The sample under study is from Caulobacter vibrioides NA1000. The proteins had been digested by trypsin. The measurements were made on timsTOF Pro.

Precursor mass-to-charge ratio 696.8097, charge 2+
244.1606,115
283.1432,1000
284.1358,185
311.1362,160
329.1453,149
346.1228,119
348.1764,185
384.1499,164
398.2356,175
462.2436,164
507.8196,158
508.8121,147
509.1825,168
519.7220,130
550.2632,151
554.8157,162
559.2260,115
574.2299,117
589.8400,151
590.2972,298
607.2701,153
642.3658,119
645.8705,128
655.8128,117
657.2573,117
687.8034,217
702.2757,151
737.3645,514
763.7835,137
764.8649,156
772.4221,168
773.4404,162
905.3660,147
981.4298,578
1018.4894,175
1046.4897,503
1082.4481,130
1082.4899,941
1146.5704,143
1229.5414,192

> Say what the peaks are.
462.2436	y4
590.2972	y5
737.3645	y6
981.4298	y8
1082.4899	y9
1229.5414	y10
311.1362	b2
1018.4894	y9-CH4SO
283.1432	a2
687.8034	p-H2O²⁺
346.1228	int TDE

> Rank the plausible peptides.
YFTDEFQAM[+15.9949]PK (99%)

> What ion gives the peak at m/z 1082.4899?
m/z 1082.4899 represents y9, namely the last 9 residues (TDEFQAMPK), charge 1+.

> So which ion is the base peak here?
Peak at m/z 283.1432, assigned a2: the first 2 residues (YF), charge 1+, minus CO.

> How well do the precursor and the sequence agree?
The calculated value is m/z 696.8107, and the resulting error is -1.4 ppm.

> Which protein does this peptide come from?
UDP-galactopyranose mutase (CCNA_00465, A0A0H3C4Q9), residues 188 to 198.